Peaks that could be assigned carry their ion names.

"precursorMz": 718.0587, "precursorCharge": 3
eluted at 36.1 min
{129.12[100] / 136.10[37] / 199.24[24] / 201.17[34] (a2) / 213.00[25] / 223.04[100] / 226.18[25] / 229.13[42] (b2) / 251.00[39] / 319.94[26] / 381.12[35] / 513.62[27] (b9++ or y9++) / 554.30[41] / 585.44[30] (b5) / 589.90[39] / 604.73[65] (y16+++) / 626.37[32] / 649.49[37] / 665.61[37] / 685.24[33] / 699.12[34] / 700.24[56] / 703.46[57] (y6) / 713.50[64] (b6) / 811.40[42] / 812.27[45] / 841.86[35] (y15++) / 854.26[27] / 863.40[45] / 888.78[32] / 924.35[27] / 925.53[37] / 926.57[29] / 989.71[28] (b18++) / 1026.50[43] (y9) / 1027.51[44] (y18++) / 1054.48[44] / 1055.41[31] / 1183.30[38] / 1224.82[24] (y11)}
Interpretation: VELKDQSKPTPLILDDQGR
Estimated confidence: 99%
Modifications: none
Formula: C93H158N26O32
Explained intensity: 31%
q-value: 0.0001
Neutral mass: 2151.154 Da

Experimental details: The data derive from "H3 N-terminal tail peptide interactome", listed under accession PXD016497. Organism: Xenopus laevis. The sample: material: egg extract; extract: biotinylated H3.3 N-terminal tail peptide pull-down, streptavidin beads. Protease used: trypsin. MS instrument: Orbitrap Fusion | fragmentation: HCD. Fragment m/z values are accurate only to about 0.5.